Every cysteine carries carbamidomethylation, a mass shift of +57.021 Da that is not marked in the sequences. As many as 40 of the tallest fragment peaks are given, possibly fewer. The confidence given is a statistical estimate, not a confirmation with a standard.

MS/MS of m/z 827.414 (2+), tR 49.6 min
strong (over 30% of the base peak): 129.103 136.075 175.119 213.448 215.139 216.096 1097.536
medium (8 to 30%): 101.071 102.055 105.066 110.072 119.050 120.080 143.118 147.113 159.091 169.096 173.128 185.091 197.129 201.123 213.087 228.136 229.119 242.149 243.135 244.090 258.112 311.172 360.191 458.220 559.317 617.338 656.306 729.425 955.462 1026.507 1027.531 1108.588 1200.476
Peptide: ISQEVAAGLEFYGNR
Posterior probability: 99%
Chemical formula: C73H112N20O24 | Theoretical neutral mass: 1652.8158 Da | Share of listed intensity explained: 32% | Source protein: Uncharacterized protein Rv2627c (Rv2627c, P9WL67) | Order not fixed by the main ion series: I1-S2, Q3-E4, G8-N14
Identified fragments: 175.119 [y1] | 955.462 [y8] | 1026.507 [y9] | 1097.536 [y10] | 201.123 [b2] | 458.220 [b4] | 311.172 [b3-H2O] | 173.128 [a2] | 242.149 [internal-VAA] | 101.071 [imm Q] | 102.055 [imm E] | 120.080 [imm F] | 136.075 [imm Y]

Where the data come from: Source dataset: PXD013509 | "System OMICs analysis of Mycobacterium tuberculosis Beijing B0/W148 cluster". Sample origin: Mycobacterium tuberculosis. Cells grown statically in Middlebrook 7H9 with OADC, bead-beating lysis, SDS/DTT, 1D SDS-PAGE, in-gel trypsin digestion (fractionated or total load), C18 cleanup; nano-LC C18 with Q Exactive HF, data-dependent top-25 HCD. Sample details: material: cells; medium: Middlebrook 7H9 with OADC; extract: whole-cell lysate, in-gel trypsin digest. Protein cleavage by trypsin.